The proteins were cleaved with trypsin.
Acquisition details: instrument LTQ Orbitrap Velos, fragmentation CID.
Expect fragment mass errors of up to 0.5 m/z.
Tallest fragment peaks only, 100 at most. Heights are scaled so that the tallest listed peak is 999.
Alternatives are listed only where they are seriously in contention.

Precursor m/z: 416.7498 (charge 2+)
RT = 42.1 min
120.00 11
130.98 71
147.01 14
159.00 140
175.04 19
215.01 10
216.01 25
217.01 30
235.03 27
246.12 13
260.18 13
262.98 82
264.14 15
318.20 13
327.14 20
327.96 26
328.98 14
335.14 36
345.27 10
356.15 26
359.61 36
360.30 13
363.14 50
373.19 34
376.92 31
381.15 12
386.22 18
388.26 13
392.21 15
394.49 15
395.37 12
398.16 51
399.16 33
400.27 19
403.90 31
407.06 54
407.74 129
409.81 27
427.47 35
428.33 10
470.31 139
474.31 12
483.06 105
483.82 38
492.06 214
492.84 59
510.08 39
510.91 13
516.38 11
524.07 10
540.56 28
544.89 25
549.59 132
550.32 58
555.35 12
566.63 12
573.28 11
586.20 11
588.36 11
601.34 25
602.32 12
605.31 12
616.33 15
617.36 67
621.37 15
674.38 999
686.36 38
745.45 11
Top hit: SAGFPIIK (confidence 99%)
Modifications: none
Chemical formula: C40H65N9O10
Explained intensity: 51%
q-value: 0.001
Stretches of unproven order: S1-A2, P5-I7
Peaks accounted for:
y4 470.31
y5 617.36
y6 674.38
b2 159.00
b3 216.01
b4 363.14
b7 686.36
y3-NH3 356.15
a2 130.98
a4 335.14
parent-H2O²⁺ 407.74